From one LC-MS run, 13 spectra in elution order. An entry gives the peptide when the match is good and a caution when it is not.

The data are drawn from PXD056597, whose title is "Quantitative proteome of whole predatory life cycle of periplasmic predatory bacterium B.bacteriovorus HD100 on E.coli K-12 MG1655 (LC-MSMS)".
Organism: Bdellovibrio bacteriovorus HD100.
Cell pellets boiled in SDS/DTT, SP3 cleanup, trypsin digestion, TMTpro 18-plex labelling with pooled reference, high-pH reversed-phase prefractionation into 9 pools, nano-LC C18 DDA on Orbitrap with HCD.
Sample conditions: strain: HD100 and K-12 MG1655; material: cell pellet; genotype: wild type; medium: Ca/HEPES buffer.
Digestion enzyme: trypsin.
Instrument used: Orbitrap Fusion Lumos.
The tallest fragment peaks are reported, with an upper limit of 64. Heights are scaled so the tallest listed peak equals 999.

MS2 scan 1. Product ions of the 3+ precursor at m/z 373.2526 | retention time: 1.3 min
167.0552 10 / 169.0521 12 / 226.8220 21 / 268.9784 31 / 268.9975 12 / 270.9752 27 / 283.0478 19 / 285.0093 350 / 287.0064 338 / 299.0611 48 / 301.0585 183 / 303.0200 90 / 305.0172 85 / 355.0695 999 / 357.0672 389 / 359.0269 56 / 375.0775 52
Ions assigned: nothing assigned
Best hit: unidentified
Observed mass: 1116.736 Da

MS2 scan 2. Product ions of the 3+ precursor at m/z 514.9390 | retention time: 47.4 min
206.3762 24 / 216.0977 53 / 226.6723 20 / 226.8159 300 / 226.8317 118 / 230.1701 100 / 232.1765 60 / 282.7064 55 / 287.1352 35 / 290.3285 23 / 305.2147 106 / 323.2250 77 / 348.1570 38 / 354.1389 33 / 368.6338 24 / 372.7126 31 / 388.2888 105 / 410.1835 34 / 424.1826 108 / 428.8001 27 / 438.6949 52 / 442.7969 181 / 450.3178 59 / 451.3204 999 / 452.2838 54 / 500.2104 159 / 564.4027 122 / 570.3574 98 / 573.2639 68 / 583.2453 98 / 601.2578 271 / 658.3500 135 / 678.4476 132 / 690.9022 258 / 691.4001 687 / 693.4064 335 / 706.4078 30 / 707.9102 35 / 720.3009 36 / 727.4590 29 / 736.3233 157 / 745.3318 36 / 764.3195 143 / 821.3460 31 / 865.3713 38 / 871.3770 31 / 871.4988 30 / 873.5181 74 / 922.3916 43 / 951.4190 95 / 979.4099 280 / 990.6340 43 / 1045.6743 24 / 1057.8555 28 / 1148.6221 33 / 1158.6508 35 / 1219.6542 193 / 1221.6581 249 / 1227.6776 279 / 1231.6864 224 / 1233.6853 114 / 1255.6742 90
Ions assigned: nothing assigned
Best hit: no reliable match
Observed mass: 1541.795 Da

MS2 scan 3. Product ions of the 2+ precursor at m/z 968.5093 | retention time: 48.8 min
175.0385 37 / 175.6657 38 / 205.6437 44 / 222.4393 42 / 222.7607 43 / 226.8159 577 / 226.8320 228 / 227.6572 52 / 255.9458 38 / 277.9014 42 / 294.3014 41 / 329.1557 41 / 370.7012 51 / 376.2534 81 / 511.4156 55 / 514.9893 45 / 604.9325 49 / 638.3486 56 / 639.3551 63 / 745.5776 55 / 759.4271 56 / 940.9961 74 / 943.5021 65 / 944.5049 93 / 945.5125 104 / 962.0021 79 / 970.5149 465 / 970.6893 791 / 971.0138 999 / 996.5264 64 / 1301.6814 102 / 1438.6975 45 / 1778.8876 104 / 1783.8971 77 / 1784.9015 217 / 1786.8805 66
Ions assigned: nothing assigned
Best hit: none found
Observed mass: 1935.004 Da

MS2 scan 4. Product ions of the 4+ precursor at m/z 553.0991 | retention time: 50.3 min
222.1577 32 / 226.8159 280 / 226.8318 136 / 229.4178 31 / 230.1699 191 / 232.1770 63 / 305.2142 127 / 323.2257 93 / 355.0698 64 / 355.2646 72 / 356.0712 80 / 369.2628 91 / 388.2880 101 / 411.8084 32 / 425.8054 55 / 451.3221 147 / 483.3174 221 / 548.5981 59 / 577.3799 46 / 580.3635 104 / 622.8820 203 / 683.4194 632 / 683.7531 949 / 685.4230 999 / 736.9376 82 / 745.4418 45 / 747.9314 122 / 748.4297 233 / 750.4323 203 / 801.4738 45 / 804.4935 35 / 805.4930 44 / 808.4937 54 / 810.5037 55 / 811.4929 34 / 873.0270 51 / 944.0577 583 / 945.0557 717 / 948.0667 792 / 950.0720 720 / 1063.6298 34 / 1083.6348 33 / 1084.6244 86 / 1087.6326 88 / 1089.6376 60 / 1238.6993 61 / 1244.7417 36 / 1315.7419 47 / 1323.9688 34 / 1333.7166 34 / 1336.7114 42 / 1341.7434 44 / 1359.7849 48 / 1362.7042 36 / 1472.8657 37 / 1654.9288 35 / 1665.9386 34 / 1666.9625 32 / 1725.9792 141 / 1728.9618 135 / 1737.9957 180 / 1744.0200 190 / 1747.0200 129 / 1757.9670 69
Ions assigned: 451.3221 y1; 580.3635 y2; 622.8820 y5++; 1359.7849 y6; 1472.8657 y7; 736.9376 y7++; 369.2628 b1++; 425.8054 b2++; 483.3174 b3++; 548.5981 parent-H2O++++; 305.2142 cleaved tag
Best hit: [+304.2071]-K[+304.2071]IDTMK[+304.2071]EK[+304.2071] (strong)
Monoisotopic mass: 2208.3658 Da
Cleavages seen: 5 of 7
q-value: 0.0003
Source protein: Small ribosomal subunit protein uS2 (rpsB, Q6MGY6)
Species: Bdellovibrio bacteriovorus
Observed mass: 2208.367 Da

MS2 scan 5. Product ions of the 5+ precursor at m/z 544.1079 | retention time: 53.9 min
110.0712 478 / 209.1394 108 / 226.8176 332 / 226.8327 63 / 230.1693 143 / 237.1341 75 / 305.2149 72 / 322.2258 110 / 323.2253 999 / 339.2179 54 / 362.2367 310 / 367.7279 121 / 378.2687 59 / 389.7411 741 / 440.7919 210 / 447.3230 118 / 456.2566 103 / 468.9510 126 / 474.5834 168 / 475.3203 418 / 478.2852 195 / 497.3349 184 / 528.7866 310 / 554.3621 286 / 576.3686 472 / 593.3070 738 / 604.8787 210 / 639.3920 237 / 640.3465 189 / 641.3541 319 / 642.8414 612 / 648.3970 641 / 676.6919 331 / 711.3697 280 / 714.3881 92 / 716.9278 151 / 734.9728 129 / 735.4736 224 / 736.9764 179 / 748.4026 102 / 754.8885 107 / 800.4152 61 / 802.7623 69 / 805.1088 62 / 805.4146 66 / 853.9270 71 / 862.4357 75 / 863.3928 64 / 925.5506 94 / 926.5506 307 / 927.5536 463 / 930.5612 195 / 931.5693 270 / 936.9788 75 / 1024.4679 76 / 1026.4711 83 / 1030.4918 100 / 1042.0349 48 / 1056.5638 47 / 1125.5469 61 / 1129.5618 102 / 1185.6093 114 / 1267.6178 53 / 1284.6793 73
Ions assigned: nothing assigned
Best hit: no confident match
Observed mass: 2715.503 Da

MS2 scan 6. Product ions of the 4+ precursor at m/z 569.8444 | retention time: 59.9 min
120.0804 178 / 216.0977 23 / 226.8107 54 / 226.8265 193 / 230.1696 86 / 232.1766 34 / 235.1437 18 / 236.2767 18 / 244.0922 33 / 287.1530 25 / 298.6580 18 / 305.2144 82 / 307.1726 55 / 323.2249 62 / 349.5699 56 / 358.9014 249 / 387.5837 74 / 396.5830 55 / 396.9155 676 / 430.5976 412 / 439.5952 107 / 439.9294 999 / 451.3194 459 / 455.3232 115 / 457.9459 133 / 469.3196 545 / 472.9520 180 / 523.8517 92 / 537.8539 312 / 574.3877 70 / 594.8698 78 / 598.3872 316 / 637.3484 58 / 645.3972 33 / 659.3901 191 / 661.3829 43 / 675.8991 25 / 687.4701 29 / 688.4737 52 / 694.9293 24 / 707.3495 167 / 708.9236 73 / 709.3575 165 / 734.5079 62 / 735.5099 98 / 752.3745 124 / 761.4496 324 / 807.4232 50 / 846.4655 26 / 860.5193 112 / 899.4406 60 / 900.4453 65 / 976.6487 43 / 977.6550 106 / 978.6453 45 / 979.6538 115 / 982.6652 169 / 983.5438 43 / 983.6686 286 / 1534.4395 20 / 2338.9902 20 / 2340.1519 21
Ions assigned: 451.3194 y1; 598.3872 y2; 761.4496 y3; 860.5193 y4; 469.3196 b3++; 537.8539 b4++; 358.9014 b4+++; 594.8698 b5++; 396.9155 b5+++; 659.3901 b6++; 439.9294 b6+++; 708.9236 b7++; 472.9520 b7+++; 216.0977 int. NE-CO; 244.0922 int. NE; 120.0804 F immonium; 305.2144 cleaved tag
Best hit: [+304.2071]-K[+304.2071]SLHNEVVYFK[+304.2071] (very strong)
Monoisotopic mass: 2275.3510 Da
Cleavages seen: 8 of 10
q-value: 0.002
Source protein: DNA gyrase subunit B (gyrB, Q6MRR8)
Species: Bdellovibrio bacteriovorus
Observed mass: 2275.348 Da

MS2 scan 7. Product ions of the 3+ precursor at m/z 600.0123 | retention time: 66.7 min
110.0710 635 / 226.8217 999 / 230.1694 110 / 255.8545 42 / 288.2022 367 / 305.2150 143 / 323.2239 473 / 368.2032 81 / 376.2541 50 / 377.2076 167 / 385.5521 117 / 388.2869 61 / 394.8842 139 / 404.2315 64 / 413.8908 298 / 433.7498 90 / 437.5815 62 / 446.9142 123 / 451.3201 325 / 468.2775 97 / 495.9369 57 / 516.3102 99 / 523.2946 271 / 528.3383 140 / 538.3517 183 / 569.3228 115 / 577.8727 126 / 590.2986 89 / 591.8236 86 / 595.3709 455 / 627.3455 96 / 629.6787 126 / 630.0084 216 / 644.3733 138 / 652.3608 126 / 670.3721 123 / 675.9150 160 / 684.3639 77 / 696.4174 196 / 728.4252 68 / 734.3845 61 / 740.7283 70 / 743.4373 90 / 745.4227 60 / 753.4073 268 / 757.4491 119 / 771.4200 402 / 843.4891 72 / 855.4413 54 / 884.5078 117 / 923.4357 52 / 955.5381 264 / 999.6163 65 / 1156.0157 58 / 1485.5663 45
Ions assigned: 451.3201 y1; 538.3517 y2; 595.3709 y3; 696.4174 y4; 843.4891 y5; 468.2775 b1; 569.3228 b2; 670.3721 b3; 771.4200 b4; 884.5078 b5; 955.5381 b6; 652.3608 b3-H2O; 753.4073 b4-H2O; 305.2150 cleaved tag
Best hit: [+304.2071]-YTTTIAFTGSK[+304.2071] (very strong)
Monoisotopic mass: 1797.0169 Da
Cleavages seen: 10 of 10
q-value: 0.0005
Source protein: L-glutamate gamma-semialdehyde dehydrogenase (putA, Q6MNK1)
Species: Bdellovibrio bacteriovorus
Observed mass: 1797.015 Da

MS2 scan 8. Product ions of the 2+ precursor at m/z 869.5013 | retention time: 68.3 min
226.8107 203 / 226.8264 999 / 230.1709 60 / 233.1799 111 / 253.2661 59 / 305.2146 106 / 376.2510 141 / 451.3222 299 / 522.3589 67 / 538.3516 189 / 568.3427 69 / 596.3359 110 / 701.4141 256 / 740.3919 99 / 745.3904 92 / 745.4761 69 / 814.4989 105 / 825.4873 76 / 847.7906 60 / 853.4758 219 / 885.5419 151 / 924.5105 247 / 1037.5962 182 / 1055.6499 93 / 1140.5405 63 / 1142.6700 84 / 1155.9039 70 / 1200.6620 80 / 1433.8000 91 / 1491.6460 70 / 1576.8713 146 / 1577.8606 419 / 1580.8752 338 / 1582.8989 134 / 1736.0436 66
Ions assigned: 451.3222 y1; 538.3516 y2; 701.4141 y3; 814.4989 y4; 885.5419 y5; 1055.6499 y7; 1142.6700 y8; 376.2510 b1; 596.3359 b3; 740.3919 b5; 853.4758 b6; 924.5105 b7; 1037.5962 b8; 1200.6620 b9; 568.3427 a3; 305.2146 cleaved tag
Best hit: [+304.2071]-AGYSGLALYSK[+304.2071] (very strong)
Monoisotopic mass: 1736.9958 Da
Cleavages seen: 9 of 10
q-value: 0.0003
Source protein: Exodeoxyribonuclease (exoA, Q6MH85)
Species: Bdellovibrio bacteriovorus
Observed mass: 1736.988 Da

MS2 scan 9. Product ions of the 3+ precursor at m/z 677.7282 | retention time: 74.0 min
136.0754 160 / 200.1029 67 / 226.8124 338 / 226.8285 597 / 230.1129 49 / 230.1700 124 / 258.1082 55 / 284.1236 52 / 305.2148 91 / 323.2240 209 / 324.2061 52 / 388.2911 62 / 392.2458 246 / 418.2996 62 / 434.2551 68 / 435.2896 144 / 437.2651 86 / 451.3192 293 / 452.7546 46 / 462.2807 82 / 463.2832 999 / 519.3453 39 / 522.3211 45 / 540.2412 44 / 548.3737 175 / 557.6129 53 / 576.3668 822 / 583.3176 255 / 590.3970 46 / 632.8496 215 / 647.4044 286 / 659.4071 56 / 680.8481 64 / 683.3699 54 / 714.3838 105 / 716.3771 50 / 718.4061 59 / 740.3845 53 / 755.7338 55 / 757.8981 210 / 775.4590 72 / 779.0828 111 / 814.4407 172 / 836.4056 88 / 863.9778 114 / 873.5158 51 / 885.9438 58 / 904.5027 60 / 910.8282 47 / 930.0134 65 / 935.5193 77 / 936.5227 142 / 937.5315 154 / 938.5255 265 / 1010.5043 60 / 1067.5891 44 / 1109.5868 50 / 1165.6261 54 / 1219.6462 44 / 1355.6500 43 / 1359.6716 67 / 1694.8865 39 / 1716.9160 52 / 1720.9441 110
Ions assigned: nothing assigned
Best hit: unidentified
Observed mass: 2030.163 Da

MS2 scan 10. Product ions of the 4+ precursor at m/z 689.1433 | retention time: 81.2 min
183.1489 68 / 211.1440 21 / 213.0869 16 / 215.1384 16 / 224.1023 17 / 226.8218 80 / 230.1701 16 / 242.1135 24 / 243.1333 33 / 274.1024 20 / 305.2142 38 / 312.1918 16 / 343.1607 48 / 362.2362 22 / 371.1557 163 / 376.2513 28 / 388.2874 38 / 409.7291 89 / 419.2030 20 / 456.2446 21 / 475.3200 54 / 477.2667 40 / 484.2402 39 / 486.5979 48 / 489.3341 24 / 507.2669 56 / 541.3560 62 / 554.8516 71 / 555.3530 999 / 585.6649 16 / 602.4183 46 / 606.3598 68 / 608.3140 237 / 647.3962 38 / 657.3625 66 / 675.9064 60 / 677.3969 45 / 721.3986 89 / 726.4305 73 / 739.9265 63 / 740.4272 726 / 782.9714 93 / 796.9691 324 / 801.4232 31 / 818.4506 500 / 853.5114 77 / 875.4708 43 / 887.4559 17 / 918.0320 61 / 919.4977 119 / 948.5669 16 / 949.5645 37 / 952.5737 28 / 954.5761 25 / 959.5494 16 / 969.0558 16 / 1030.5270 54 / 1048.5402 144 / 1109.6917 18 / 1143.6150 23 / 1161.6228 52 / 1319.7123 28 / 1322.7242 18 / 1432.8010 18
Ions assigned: 507.2669 y4; 608.3140 y5; 721.3986 y6; 818.4506 y7; 409.7291 y7++; 919.4977 y8; 1048.5402 y9; 1161.6228 y10; 362.2362 b1; 475.3200 b2; 606.3598 b3; 677.3969 b4; 1109.6917 b5; 555.3530 b5++; 647.3962 b7++; 675.9064 b8++; 740.4272 b9++; 796.9691 b10++; 853.5114 b11++; 918.0320 b12++; 419.2030 y3-NH3; 801.4232 y7-NH3; 1030.5270 y9-H2O; 1143.6150 y10-H2O; 959.5494 b13-H2O++; 183.1489 int. PI-CO; 211.1440 int. PI; 215.1384 int. IT; 224.1023 int. PSG-H2O; 242.1135 int. PSG; 243.1333 int. EI; 274.1024 int. SGE; 312.1918 int. TPI; 371.1557 int. PSGE; 484.2402 int. PSGEI; 305.2142 cleaved tag
Best hit: [+304.2071]-GLMAK[+304.2071]PSGEIIETPITANFR (very strong)
Monoisotopic mass: 2752.5443 Da
Cleavages seen: 15 of 19
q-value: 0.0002
Source protein: DNA-directed RNA polymerase subunit beta' (rpoC, Q6MJ10)
Species: Bdellovibrio bacteriovorus
Observed mass: 2752.544 Da

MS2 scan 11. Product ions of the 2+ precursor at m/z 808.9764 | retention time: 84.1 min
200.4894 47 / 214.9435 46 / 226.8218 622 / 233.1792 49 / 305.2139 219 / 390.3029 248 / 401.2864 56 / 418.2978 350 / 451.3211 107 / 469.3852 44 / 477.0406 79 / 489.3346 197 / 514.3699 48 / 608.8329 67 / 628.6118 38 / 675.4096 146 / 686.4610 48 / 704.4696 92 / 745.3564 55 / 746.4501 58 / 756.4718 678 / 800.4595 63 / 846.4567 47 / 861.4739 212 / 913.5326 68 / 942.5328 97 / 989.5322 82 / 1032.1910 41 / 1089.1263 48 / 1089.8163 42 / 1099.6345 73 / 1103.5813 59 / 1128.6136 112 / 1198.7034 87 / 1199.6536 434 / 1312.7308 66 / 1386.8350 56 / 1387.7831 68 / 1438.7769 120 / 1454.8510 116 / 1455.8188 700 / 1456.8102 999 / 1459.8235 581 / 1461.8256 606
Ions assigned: 401.2864 y3; 514.3699 y4; 756.4718 y6; 942.5328 y8; 1128.6136 y9; 1199.6536 y10; 418.2978 b1; 489.3346 b2; 675.4096 b3; 746.4501 b4; 861.4739 b5; 989.5322 b6; 1103.5813 b7; 1312.7308 b9-NH3; 390.3029 a1; 800.4595 parent-NH3++; 305.2139 cleaved tag
Best hit: [+304.2071]-IAWADQNLLLR (very strong)
Monoisotopic mass: 1615.9371 Da
Cleavages seen: 8 of 10
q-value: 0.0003
Source protein: histidine kinase (Bd1571, Q6MMQ5)
Species: Bdellovibrio bacteriovorus
Observed mass: 1615.938 Da

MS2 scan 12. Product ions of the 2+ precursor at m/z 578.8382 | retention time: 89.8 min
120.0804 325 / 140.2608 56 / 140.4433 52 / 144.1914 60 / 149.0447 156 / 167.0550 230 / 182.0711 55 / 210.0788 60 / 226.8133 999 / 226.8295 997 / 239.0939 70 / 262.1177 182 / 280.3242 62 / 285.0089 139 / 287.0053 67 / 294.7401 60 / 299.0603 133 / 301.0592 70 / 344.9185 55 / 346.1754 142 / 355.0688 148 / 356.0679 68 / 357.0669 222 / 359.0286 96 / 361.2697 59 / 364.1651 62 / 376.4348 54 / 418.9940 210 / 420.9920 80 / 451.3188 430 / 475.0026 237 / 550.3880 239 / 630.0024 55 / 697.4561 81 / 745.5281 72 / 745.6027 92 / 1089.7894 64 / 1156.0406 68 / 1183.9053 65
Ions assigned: nothing assigned
Best hit: no confident match
Observed mass: 1155.662 Da

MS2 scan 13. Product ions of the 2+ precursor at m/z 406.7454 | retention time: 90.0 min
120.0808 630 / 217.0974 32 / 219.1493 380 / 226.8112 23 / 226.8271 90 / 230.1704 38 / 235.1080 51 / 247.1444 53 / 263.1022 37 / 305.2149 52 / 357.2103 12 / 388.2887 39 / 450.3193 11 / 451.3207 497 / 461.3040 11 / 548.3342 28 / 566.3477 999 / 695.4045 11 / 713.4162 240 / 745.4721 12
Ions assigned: nothing assigned
Best hit: unknown
Observed mass: 811.476 Da